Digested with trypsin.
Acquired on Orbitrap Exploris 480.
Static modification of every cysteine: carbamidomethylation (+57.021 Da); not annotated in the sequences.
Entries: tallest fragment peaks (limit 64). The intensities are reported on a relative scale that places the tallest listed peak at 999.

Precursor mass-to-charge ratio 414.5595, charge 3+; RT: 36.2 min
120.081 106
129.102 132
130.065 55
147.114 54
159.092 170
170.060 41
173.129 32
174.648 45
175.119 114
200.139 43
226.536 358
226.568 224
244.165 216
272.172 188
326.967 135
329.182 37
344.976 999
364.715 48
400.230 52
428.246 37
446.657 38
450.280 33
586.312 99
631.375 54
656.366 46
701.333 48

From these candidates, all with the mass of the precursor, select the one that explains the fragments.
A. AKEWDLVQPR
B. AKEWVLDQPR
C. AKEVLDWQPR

C, namely AKEVLDWQPR. Matched ions (b and y): 5 for A, 5 for B and 9 for C.

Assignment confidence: 99%
Interpreted peaks: y2 = 272.172, imm W = 159.092, y1 = 175.119, y4 = 586.312, y3 = 400.230, y5 = 701.333, b6 = 656.366, b2 = 200.139, b4 = 428.246, b3 = 329.182